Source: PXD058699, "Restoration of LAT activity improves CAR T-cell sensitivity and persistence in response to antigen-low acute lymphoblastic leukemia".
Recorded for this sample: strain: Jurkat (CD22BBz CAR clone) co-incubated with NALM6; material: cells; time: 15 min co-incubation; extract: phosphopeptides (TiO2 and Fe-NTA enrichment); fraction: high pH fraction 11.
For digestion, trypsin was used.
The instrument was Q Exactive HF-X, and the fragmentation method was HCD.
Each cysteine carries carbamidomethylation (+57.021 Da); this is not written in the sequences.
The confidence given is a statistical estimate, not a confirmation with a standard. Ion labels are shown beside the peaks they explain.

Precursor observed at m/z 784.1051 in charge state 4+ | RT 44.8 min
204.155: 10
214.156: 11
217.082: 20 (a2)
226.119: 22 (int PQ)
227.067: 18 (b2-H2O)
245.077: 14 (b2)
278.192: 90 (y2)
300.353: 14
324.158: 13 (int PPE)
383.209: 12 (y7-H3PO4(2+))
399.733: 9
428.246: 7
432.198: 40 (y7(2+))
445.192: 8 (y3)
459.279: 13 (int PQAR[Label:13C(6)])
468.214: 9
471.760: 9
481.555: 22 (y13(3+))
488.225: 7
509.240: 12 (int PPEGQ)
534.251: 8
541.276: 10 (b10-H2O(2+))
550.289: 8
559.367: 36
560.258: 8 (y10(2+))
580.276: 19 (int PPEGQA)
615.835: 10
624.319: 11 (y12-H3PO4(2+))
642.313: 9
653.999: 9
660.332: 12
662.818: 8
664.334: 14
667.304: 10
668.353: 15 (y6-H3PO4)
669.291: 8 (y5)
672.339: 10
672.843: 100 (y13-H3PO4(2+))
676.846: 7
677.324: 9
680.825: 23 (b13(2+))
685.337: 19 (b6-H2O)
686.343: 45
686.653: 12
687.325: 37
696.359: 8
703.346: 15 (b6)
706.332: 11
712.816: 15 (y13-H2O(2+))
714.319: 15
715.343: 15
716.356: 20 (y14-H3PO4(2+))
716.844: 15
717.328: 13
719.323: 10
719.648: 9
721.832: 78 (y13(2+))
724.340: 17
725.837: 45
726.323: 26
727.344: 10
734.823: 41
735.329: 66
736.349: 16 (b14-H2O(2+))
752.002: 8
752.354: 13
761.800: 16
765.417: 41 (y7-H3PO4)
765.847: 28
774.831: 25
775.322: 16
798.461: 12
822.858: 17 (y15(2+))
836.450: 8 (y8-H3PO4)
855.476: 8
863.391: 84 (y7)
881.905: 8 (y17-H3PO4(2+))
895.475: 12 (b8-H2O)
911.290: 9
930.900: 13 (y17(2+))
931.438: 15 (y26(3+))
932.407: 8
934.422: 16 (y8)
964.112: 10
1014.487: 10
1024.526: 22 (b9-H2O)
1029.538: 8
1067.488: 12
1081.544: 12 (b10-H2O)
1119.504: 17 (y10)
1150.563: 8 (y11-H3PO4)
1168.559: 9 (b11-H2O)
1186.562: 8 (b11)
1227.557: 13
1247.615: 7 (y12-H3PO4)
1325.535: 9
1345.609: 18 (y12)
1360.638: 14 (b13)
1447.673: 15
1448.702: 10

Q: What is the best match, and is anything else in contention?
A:
- EDPQAR[Label:13C(6)]PLEGSSSEDSPPEGQAPPSHS[Phospho]PR[Label:13C(6)] (95%)

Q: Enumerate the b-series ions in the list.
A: b2, b6, b11 and b13.